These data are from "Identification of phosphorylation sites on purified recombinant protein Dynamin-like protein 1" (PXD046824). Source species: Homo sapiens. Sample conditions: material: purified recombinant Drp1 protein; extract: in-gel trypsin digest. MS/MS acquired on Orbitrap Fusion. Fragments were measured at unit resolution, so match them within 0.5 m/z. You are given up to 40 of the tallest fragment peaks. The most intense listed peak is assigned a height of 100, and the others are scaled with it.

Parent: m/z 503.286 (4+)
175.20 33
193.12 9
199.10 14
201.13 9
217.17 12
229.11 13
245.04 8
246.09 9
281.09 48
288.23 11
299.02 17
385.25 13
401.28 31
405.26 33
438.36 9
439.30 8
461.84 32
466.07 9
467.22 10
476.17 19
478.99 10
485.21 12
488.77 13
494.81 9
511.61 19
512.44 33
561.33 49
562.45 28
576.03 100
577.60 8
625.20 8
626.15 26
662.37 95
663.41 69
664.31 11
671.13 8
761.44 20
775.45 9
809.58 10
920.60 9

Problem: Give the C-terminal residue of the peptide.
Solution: Arginine, written R.

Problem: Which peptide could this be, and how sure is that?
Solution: FPKLHDAIVEVVTC(cam)LLR (99%)

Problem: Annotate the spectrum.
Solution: y1 175.20, y3²⁺ 201.13, a2 217.17, b2 245.04, y4²⁺ 281.09, y2 288.23, y3 401.28, b7²⁺ 405.26, b8²⁺ 461.84, b9²⁺ 511.61, y4 561.33, b10²⁺ 576.03, y5 662.37, y6 761.44, b7 809.58

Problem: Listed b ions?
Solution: b2, b7, b8, b9 and b10.